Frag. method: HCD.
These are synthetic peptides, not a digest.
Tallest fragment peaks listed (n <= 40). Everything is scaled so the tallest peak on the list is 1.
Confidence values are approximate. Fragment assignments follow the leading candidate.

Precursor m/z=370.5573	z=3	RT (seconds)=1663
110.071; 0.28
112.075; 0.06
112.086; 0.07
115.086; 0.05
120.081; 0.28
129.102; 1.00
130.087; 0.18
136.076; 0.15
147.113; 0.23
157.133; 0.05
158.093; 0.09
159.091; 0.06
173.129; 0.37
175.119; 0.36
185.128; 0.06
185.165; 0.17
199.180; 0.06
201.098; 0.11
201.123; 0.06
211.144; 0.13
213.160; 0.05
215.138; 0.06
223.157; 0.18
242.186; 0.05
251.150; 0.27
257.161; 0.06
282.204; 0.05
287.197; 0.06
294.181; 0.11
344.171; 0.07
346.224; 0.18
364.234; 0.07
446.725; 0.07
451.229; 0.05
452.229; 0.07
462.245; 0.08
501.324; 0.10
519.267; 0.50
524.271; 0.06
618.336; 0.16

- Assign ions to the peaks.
  175.119: y(1) +R, 462.245: y(3) +TW, 519.267: y(4) +G, 618.336: y(5) +V, 251.150: b(2) +HL, 364.234: b(3) +L, 158.093: y(1)-17, 344.171: y(2)-17, 346.224: b(3)-18, 287.197: b(5)-18(2+), 223.157: a(2), 110.071: immonium H, 112.086: immonium R-17, 159.091: immonium W

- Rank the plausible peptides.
  HLLKVGTWR 99%

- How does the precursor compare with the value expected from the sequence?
  The theoretical m/z is 370.5575, which gives an error of -0.4 ppm.

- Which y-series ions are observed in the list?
  y1, y3, y4 and y5.